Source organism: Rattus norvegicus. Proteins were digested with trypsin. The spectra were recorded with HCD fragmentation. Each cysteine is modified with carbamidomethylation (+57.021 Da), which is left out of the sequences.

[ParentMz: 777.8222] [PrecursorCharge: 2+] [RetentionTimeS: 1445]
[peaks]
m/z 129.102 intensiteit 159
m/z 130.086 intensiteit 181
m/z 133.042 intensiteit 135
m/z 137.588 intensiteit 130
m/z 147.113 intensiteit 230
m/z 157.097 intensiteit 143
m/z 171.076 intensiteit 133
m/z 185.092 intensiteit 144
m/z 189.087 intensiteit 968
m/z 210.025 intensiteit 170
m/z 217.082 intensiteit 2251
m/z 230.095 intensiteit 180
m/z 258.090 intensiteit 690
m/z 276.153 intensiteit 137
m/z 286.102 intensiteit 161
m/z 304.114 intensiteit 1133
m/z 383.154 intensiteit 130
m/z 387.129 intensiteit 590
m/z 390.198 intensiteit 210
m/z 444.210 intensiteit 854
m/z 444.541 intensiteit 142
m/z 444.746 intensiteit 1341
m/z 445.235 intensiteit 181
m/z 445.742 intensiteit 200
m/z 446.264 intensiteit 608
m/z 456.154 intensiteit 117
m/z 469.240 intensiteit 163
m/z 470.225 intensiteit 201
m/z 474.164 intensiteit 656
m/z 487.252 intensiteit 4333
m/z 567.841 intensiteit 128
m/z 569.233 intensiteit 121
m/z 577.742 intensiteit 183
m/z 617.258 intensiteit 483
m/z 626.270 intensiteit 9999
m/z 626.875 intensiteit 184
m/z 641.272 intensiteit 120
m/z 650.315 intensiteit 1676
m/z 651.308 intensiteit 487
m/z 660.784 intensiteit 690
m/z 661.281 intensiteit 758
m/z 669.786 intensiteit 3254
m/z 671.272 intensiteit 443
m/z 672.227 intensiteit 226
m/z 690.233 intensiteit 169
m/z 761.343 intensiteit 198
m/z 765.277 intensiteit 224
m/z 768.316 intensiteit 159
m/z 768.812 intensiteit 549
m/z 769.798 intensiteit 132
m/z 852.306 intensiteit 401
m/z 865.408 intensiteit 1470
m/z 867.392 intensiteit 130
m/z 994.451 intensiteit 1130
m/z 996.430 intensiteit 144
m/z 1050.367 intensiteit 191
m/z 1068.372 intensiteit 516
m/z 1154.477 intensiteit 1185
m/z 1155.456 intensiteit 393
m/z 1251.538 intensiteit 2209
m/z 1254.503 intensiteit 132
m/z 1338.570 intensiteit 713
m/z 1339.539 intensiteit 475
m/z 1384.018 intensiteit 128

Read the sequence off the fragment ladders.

For precursor m/z 777.8222 and charge 2+: neutral mass 1553.630 Da.

y series, C-terminal end first, starting from the mass of water plus a proton (19.018):
y1 147.113: +128.095 = K
y2 276.153: +129.040 = E
y3 390.198: +114.045 = N
y4 487.252: +97.054 = P
y5 650.315: +163.063 = Y
y7 865.408: +215.093 = perhaps N + T, or Q + S (order unknown)
y8 994.451: +129.043 = E
y9 1154.477: +160.026 = C(+57.02)
y10 1251.538: +97.061 = P
y11 1338.570: +87.032 = S
From: last y ion; to: whole peptide (MH+); difference: 216.07 = perhaps D + T, or E + S (order unknown)

Starting from a proton (1.007), the b series reads from the N-terminus:
b2 217.082: +216.075 = perhaps D + T, or E + S (order unknown)
b3 304.114: +87.032 = S
b? 690.233: +386.119 = unidentified residues

Reading, N- to C-terminus: [gap 216.075]SPCE[gap 215.093]YPNEK (unresolved stretches are given as masses).

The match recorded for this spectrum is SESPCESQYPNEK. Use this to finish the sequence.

216.075: SE, 216.075 by calculation
215.093: SQ, 215.091 by calculation
Calculated mass 1553.630 Da; observed 1553.630 Da.

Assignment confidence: near certain, 99%
Peak labels:
y1-H2O	129.102
y1-NH3	130.086
imm(C(cam))	133.042
y1	147.113
int(SP-CO)	157.097
int(SP)	185.092
a2	189.087
b2	217.082
int(PC-CO)	230.095
int(PC)	258.090
y2	276.153
b3-H2O	286.102
b3	304.114
b4-H2O	383.154
y3	390.198
y4-H2O	469.240
y4-NH3	470.225
int(ESPC)	474.164
y4	487.252
y9-NH3²⁺	569.233
y9²⁺	577.742
y10-H2O²⁺	617.258
y10²⁺	626.270
y5	650.315
y11-H2O²⁺	660.784
y11-NH3²⁺	661.281
y11²⁺	669.786
b6-H2O	672.227
b6	690.233
y6-NH3	761.343
parent-H2O²⁺	768.812
y7	865.408
y8	994.451
y9	1154.477
y10	1251.538
y11	1338.570